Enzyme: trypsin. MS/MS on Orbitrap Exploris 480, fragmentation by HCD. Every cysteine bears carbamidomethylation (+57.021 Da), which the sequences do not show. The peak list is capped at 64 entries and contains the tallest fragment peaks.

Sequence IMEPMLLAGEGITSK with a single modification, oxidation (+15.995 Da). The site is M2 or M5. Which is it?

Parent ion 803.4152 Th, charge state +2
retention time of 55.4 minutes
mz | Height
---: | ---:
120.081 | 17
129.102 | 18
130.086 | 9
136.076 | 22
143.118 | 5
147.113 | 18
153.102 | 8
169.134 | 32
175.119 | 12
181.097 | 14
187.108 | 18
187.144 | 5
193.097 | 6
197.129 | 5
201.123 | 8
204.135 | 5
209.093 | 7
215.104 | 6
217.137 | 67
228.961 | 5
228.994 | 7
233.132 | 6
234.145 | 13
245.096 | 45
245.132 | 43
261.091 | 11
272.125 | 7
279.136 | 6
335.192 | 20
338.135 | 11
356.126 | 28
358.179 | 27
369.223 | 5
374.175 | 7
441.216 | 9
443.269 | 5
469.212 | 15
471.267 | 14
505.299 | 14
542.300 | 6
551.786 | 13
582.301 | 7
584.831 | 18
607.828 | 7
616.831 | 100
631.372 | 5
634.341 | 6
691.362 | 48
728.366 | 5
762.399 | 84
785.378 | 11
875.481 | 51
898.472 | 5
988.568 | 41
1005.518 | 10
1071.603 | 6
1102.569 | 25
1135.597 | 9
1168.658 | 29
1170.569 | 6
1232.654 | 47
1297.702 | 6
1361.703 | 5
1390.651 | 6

Modification site M5, peptide IMEPM[Oxidation]LLAGEGITSK. The ion evidence from b2+ at 245.132, y12++ at 616.831 and y12+ at 1232.654 matches a modified M5 and not a modification on M2.

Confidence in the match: 99%
Assigned peaks: {"129.102": "y1-H2O+", "130.086": "y1-NH3+", "147.113": "y1+", "217.137": "a2+", "234.145": "y2+", "245.096": "internal PM[Oxidation]", "245.132": "b2+", "261.091": "internal ME", "335.192": "y3+", "358.179": "internal PM[Oxidation]L", "374.175": "b3+", "471.267": "internal PM[Oxidation]LL", "505.299": "y5+", "542.300": "internal PM[Oxidation]LLA", "584.831": "y12-CH4SO++", "607.828": "y12-H2O++", "616.831": "y12++", "634.341": "y6+", "691.362": "y7+", "762.399": "y8+", "875.481": "y9+", "988.568": "y10+", "1071.603": "y11-CH4SO+", "1135.597": "y11+", "1168.658": "y12-CH4SO+", "1232.654": "y12+", "1297.702": "y13-CH4SO+", "1361.703": "y13+"}